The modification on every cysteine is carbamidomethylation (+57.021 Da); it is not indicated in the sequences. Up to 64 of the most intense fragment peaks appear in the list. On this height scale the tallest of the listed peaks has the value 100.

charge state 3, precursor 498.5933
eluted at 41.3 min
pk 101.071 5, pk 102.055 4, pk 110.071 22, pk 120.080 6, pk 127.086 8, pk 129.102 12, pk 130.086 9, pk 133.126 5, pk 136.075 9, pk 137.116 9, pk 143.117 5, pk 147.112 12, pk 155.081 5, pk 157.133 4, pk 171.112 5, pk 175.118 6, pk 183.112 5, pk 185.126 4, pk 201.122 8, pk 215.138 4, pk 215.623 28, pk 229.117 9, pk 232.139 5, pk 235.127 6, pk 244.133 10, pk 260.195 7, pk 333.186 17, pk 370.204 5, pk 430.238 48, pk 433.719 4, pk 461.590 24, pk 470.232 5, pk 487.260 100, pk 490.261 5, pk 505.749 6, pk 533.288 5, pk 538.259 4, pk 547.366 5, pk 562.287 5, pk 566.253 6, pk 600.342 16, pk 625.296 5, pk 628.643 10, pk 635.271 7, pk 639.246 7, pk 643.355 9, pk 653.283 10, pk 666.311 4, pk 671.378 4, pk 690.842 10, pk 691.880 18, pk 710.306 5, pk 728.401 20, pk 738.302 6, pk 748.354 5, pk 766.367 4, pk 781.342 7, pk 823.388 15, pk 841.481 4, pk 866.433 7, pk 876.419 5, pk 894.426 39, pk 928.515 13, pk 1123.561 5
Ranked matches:
1. LDEAHSIGALGPTGR (0.99)
Chemical formula: C63H104N20O22 | Error: -3.6 ppm | Cleavages seen: 13 of 14 | Protein's organism: Homo sapiens | Precursor neutral mass: 1492.758 Da | Residues the ladder does not order: E3-A4
Ion assignments:
mz,ion
487.260,y5
430.238,y4
894.426,b9
215.623,y4^2
110.071,H immonium
728.401,y8
333.186,y3
600.342,y6
823.388,b8
928.515,y10
653.283,b6
244.133,y5^2
690.842,y14^2
229.117,b2
201.122,a2
127.086,int(GP-28)
635.271,b6-18
866.433,a9
566.253,b5
175.118,y1
235.127,y5-18^2
876.419,b9-18
748.354,b7-18
143.117,int(IG-28)
232.139,y2
470.232,y5-17
155.081,int(GP)
533.288,y11^2
171.112,int(IG)
102.055,E immonium
538.259,a5
157.133,int(AL-28)
185.126,int(AL)
841.481,y9
766.367,b7
671.378,y7

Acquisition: The specimen is from Homo sapiens. Sample conditions: extract: whole proteome; method: triplex SILAC (light/medium/heavy), basic reversed-phase fractionation, Q Exactive; silac mix: light lenalidomide 1 uM, medium lenalidomide 10 uM, heavy DMSO; fraction: 22. Fragmentation type: HCD.